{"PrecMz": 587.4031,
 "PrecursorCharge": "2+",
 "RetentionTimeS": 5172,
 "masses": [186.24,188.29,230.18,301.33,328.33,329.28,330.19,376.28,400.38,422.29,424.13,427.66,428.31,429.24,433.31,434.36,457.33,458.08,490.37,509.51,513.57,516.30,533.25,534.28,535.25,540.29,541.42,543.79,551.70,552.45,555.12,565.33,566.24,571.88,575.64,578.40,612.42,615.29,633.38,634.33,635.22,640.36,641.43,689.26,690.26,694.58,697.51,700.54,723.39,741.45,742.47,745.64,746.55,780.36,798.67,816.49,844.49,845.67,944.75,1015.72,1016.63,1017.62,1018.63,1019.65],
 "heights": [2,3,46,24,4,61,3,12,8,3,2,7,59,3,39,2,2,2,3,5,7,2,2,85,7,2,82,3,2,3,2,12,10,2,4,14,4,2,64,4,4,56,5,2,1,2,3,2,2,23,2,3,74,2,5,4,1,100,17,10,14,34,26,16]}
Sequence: [TMT6plex]-VVLVTGK[TMT6plex] (0.99)
Chemical formula: C49[13C]8H102N10[15N]2O13
Error: +1.5 ppm
Source protein: Adenylate kinase (PAPYR_6951, A0ABQ8UE67)
Protein's organism: Paratrimastix pyriformis
Neutral mass: 1172.792 Da
Residues the ladder does not order: none
Peak annotations: 376.28 y1, 433.31 y2, 534.28 y3, 633.38 y4, 746.55 y5, 845.67 y6, 329.28 b1, 428.31 b2, 541.42 b3, 640.36 b4, 741.45 b5, 798.67 b6, 516.30 y3-H2O, 301.33 a1, 400.38 a2, 578.40 prec-H2O 2+, 429.24 b2 iso1, 434.36 y2 iso1, 535.25 y3 iso1, 634.33 y4 iso1, 641.43 b4 iso1, 742.47 b5 iso1

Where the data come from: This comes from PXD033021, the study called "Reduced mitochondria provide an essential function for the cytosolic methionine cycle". The sample under study is from Paratrimastix pyriformis. Conditions of this sample: material: cells; tmt channels: differential centrifugation subcellular fractions (LOPIT). Cleaved with trypsin. For these measurements the instrument was Orbitrap Fusion and fragmentation was done by CID. The fragment scans are low resolution (about ±0.5 m/z).